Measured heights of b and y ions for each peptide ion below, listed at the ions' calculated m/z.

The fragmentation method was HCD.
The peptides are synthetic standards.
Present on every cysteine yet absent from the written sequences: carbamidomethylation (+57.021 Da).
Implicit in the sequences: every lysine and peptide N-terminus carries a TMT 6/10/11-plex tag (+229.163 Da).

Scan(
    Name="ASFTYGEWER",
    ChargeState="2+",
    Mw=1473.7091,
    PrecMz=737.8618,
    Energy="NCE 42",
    msms={175.119: (100, "y1"), 301.207: (38, "b1"), 304.162: (10, "y2"), 388.239: (37, "b2"), 490.241: (29, "y3"), 535.308: (26, "b3"), 636.355: (43, "b4"), 676.305: (9, "y5"), 799.419: (12, "b5"), 839.368: (9, "y6"), 856.440: (22, "b6"), 940.416: (7, "y7"), 985.483: (22, "b7"), 1087.484: (4, "y8"), 1174.516: (8, "y9")}
)

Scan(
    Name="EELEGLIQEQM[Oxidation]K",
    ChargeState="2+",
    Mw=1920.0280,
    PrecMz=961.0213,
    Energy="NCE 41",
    msms={359.213: (56, "b1"), 376.276: (37, "y1"), 488.255: (100, "b2"), 523.311: (2, "y2"), 601.339: (38, "b3"), 730.382: (46, "b4"), 787.404: (78, "b5"), 900.488: (48, "b6"), 1013.572: (16, "b7"), 1141.630: (7, "b8"), 1270.673: (5, "b9")}
)

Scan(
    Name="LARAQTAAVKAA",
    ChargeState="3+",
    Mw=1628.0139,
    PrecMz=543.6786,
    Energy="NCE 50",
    msms={161.092: (12, "y2"), 285.700: (25, "b3 2+"), 321.218: (22, "b4 2+"), 343.254: (11, "b1"), 385.248: (86, "b5 2+"), 435.772: (78, "b6 2+"), 471.290: (70, "b7 2+"), 506.809: (41, "b8 2+"), 518.350: (100, "y3"), 570.393: (27, "b3"), 617.418: (42, "y4"), 641.430: (47, "b4"), 688.456: (36, "y5"), 759.493: (11, "y6"), 769.488: (17, "b5"), 770.490: (9, "b11 2+"), 860.540: (6, "y7"), 870.536: (16, "b6"), 941.573: (16, "b7"), 1012.610: (20, "b8"), 1111.678: (8, "b9")}
)

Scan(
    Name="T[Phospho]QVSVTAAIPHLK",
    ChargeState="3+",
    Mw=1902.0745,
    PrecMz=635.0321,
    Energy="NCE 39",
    msms={313.713: (71, "y3 2+"), 362.239: (48, "y4 2+"), 376.276: (76, "y1"), 411.184: (9, "b1"), 489.360: (100, "y2"), 539.243: (5, "b2"), 540.342: (8, "y8 2+"), 626.419: (33, "y3"), 638.311: (32, "b3"), 723.471: (97, "y4"), 725.343: (8, "b4"), 824.412: (8, "b5"), 836.556: (3, "y5"), 925.459: (2, "b6"), 996.496: (7, "b7"), 1067.534: (17, "b8"), 1079.677: (1, "y8"), 1180.618: (3, "b9")}
)

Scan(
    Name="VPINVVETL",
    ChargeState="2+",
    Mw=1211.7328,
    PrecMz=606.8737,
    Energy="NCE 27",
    msms={132.102: (14, "y1"), 233.150: (64, "y2"), 329.239: (15, "b1"), 362.192: (8, "y3"), 461.261: (3, "y4"), 539.375: (12, "b3"), 653.418: (80, "b4"), 752.487: (100, "b5"), 851.555: (65, "b6"), 980.598: (51, "b7"), 1081.646: (3, "b8")}
)

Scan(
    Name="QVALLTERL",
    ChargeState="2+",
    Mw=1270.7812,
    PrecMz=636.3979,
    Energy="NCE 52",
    msms={288.203: (18, "y2"), 316.192: (2, "y5 2+"), 358.229: (100, "b1"), 417.246: (3, "y3"), 457.297: (73, "b2"), 518.293: (8, "y4"), 528.334: (99, "b3"), 631.377: (6, "y5"), 641.418: (36, "b4"), 754.502: (5, "b5"), 815.499: (1, "y7")}
)

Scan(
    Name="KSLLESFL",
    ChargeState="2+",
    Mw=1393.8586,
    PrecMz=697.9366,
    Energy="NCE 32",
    msms={132.102: (2, "y1"), 279.170: (12, "y2"), 366.202: (1, "y3"), 450.818: (22, "b4 2+"), 515.339: (68, "b5 2+"), 558.855: (100, "b6 2+"), 587.428: (4, "b1"), 632.389: (53, "b7 2+"), 674.460: (2, "b2"), 787.544: (3, "b3"), 900.628: (4, "b4"), 1029.671: (5, "b5"), 1116.703: (5, "b6")}
)